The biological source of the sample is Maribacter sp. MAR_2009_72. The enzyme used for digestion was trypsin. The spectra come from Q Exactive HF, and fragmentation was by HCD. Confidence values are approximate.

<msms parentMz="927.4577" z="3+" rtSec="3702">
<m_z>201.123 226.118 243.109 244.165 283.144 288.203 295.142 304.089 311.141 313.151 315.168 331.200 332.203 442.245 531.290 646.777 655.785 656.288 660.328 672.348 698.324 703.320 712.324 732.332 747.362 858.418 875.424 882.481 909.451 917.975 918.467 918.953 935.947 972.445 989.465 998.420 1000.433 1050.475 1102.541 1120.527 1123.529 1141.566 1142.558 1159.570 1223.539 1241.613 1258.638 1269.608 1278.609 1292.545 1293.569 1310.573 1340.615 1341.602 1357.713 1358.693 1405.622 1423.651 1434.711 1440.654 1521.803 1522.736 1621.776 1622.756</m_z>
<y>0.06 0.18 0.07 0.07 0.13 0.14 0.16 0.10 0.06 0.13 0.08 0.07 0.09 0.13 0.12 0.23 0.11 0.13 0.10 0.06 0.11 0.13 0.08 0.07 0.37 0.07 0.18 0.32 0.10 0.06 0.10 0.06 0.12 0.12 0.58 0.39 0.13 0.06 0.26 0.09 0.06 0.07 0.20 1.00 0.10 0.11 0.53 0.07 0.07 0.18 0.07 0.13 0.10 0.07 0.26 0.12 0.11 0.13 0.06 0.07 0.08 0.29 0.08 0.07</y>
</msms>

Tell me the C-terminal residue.
Arginine, written R.

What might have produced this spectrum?
1. FYSQFHGMPQSIVVGINQSENELR: 99%

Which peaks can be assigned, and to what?
201.12 SI internal; 226.12 PQ internal; 243.11 NQ internal; 283.14 a2; 288.20 y2; 295.14 PQS-H2O internal; 311.14 b2; 313.15 PQS internal; 531.29 y4; 646.78 b11-H2O++; 655.79 b11++; 656.29 b11++ 13C; 660.33 y5; 703.32 b12-H2O++; 712.32 b12++; 747.36 y6; 875.42 y7; 972.45 y8-NH3; 989.47 y8; 998.42 b8; 1102.54 y9; 1141.57 y10-H2O; 1142.56 y10-NH3; 1159.57 y10; 1223.54 b10; 1241.61 y11-NH3; 1258.64 y11; 1292.55 b11-H2O; 1310.57 b11; 1357.71 y12; 1405.62 b12-H2O; 1423.65 b12; 1522.74 b13; 1621.78 b14